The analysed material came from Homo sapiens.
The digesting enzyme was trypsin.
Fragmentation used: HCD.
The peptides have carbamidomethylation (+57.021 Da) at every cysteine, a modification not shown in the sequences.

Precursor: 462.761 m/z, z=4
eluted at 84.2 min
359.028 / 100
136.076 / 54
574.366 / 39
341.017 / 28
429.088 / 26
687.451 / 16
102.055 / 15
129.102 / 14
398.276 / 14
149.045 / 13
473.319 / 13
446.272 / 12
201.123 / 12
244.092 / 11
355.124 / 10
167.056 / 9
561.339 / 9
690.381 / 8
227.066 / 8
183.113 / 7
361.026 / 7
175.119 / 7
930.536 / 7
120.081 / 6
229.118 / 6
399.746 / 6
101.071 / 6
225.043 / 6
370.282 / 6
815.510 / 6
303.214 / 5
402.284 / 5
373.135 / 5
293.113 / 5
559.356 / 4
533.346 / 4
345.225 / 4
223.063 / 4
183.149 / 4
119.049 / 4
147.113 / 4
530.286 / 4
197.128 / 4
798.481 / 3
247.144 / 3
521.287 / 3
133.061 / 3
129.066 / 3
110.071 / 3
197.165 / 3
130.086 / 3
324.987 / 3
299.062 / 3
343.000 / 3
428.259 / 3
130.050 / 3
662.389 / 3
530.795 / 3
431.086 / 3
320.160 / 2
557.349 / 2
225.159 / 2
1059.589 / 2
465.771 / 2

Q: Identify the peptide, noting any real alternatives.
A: KLGVYEVEDQITAVRK - confident, 99%

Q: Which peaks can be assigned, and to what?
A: 147.11 = y1; 303.21 = y2; 402.28 = y3; 473.32 = y4; 574.37 = y5; 687.45 = y6; 815.51 = y7; 930.54 = y8; 465.77 = y8²⁺; 398.28 = b4; 561.34 = b5; 690.38 = b6; 129.10 = y1-H2O; 130.09 = y1-NH3; 798.48 = y7-NH3; 399.75 = y7-NH3²⁺; 521.29 = y9-H2O²⁺; 225.16 = b2-NH3; 370.28 = a4; 533.35 = a5; 662.39 = a6; 320.16 = internal-GVY; 355.12 = internal-EDQ-H2O; 373.14 = internal-EDQ; 428.26 = internal-TAVR; 101.07 = imm Q; 102.06 = imm E; 136.08 = imm Y

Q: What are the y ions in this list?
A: y1, y2, y3, y4, y5, y6, y7 and y8.

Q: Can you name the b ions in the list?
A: b4, b5 and b6.